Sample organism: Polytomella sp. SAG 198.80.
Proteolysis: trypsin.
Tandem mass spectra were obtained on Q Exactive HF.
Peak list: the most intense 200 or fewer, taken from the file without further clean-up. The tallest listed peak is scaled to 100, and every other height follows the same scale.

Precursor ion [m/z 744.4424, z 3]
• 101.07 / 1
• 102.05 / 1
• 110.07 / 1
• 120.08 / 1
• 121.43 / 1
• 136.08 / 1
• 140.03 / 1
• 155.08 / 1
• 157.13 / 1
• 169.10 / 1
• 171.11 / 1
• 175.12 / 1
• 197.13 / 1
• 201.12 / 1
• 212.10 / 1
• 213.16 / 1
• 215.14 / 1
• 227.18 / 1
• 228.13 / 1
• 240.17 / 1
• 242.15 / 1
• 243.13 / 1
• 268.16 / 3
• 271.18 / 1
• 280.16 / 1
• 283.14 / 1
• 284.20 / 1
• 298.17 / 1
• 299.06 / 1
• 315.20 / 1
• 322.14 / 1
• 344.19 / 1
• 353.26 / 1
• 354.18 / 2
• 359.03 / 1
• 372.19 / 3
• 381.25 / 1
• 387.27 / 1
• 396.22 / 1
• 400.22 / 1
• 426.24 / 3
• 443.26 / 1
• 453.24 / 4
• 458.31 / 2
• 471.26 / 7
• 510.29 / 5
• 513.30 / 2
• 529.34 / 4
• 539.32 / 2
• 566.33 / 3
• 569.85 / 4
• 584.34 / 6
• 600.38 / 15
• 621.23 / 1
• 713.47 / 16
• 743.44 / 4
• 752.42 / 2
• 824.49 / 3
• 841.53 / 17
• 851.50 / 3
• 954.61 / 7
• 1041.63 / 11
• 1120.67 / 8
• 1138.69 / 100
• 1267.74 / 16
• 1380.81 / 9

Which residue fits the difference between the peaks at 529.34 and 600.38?
A difference of 71.04 is observed; it matches alanine (A), residue mass 71.04.

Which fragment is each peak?
175.12 y1
387.27 y3
458.31 y4
529.34 y5
600.38 y6
713.47 y7
841.53 y8
954.61 y9
1041.63 y10
1138.69 y11
569.85 y11(2+)
1267.74 y12
1380.81 y13
824.49 y16(2+)
372.19 b5
471.26 b6
584.34 b7
752.42 b9
851.50 b10
271.18 y2-17
283.14 b4-18
354.18 b5-18
453.24 b6-18
566.33 b7-18
101.07 a2
344.19 a5
443.26 a6
169.10 int(PA)
171.11 int(AV)
201.12 int(SL)
213.16 int(VI)
215.14 int(LE-28)
242.15 int(LQ)
243.13 int(LE)
268.16 int(PAV)
280.16 int(PSL-18)
284.20 int(AVI)
298.17 int(PSL)
381.25 int(AVIP)
426.24 int(PSLQ)
510.29 int(PAVLE)
539.32 int(PSLQL)
102.05 imm. E

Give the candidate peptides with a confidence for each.
AGATAVIPAVLEPSLQLAAAVLR
Certainty: 0.99
Other candidates: none close

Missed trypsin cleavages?
There are none.